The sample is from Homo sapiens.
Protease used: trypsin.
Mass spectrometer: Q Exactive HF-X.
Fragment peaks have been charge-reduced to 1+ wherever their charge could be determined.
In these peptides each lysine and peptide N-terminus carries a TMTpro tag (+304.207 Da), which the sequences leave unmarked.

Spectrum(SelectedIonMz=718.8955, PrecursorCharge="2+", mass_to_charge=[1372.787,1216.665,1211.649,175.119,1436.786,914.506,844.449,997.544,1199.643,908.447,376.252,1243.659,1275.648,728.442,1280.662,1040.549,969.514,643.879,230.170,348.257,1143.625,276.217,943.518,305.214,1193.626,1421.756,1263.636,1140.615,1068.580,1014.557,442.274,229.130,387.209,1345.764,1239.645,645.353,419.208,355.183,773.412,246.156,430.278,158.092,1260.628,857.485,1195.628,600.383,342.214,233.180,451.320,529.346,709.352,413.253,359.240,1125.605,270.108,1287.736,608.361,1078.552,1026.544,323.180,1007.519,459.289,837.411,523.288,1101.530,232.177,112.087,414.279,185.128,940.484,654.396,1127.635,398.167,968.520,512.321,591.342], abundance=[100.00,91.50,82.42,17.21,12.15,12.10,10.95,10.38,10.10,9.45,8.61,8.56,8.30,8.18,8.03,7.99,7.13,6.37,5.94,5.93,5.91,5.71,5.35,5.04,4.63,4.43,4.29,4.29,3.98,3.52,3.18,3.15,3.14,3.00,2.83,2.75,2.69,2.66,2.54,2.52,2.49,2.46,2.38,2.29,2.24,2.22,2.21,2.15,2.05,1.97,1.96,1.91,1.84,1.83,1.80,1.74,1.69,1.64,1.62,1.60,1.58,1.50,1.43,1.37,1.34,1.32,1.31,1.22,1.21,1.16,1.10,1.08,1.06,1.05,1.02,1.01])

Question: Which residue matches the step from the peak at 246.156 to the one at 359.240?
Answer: It works out to 113.084, which fits leucine or isoleucine (L/I) (residue mass 113.084).

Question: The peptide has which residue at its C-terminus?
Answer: It is arginine (R).

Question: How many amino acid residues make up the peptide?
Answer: 11 residues.

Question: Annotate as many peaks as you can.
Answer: y1 +R (175.119), y2 +A (246.156), y3 +L (359.240), y4 +A (430.278), y5 +V (529.346), y6 +A (600.383), y7 +Q (728.442), y8 +E (857.485), y9 +G (914.506), b1 +A (376.252), b2 +M[Oxidation] (523.288), b4 +GE (709.352), b5 +Q (837.411), b6 +A (908.447), b7 +V (1007.519), b8 +A (1078.552), y1-NH3 (158.092), y2-NH3 (229.130), y3-NH3 (342.214), y4-NH3 (413.253), y5-NH3 (512.321), y10-CH4SO (997.544), b2-CH4SO (459.289), b4-CH4SO (645.353), b5-CH4SO (773.412), b6-CH4SO (844.449), b7-CH4SO (943.518), b8-CH4SO (1014.557), b9-CH4SO (1127.635), a1 (348.257), prec (1436.786), imm(R-NH3) (112.087), tag ion (305.214)

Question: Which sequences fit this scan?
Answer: AM[Oxidation]GEQAVALAR (prob. 99%)

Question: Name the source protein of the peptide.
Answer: Propionyl-CoA carboxylase alpha chain, mitochondrial (PCCA, P05165), residues 315 to 325.

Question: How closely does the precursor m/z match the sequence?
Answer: The computed m/z is 718.8962; the error is therefore -0.9 ppm.

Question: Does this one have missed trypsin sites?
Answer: None.